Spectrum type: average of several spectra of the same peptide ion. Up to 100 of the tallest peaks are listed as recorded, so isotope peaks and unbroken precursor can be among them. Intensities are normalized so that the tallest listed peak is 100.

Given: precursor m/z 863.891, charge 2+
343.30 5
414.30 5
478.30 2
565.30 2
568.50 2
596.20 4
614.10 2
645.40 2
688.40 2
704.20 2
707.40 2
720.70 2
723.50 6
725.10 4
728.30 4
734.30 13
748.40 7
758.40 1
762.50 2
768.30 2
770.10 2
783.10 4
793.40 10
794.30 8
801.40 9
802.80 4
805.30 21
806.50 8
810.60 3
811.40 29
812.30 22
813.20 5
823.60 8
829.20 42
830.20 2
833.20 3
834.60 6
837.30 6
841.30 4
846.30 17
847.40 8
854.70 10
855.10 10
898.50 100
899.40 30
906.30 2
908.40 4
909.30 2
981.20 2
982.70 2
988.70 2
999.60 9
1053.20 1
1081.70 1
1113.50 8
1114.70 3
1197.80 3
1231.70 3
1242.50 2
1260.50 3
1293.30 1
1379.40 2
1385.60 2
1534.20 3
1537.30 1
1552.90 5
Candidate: YTSDFNTPPPEM(ox)GVR - high, 99%
Chemical formula: C75H111N19O26S
Matched intensity: 52%
Backbone bonds with an ion: 7 of 14
Fragment annotation: y4 at 478.30 | y6 at 704.20 | y7 at 801.40 | y8 at 898.50 | y9 at 999.60 | y10 at 1113.50 | y12²⁺ at 688.40 | b6 at 728.30 | b7 at 829.20 | y11-H2O at 1242.50 | b5-H2O at 596.20 | b7-H2O at 811.40 | b8-H2O at 908.40 | precursor-H2O²⁺ at 855.10 | b7 iso1 at 830.20 | y8 iso1 at 899.40 | y10 iso1 at 1114.70

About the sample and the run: Sampled organism(s): Schizosaccharomyces pombe. Precursors were fragmented using CID. The fragment scans are low resolution (about ±0.5 m/z).